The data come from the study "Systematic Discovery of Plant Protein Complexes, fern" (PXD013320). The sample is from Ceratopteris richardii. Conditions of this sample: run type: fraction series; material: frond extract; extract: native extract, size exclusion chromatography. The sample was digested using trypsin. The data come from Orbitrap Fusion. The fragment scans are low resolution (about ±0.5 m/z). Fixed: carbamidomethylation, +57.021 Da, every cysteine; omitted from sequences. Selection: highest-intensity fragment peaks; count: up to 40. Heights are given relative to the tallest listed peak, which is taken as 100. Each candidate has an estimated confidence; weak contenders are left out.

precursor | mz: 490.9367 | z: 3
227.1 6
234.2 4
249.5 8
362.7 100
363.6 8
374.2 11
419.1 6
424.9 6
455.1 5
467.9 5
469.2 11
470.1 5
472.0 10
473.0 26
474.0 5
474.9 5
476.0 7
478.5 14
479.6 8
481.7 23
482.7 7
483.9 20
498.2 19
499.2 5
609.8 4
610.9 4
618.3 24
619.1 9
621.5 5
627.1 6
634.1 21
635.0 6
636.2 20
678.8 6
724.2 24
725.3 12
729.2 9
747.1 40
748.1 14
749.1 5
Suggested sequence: QQTFELPEPLLR
How sure: 0.90
Runners-up: none
PTMs: none | Bond coverage: 5 of 11 | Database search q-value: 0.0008 | Precursor neutral mass: 1469.788 Da
Fragment assignments: y6++ = 362.7; b6++ = 374.2; y7++ = 419.1; y8++ = 483.9; y4 = 498.2; y4 M+1 = 499.2; y5 = 627.1; b5 = 634.1; b5 M+1 = 635.0; y6 = 724.2; y6 M+1 = 725.3; b6-H2O = 729.2; b6 = 747.1; b6 M+1 = 748.1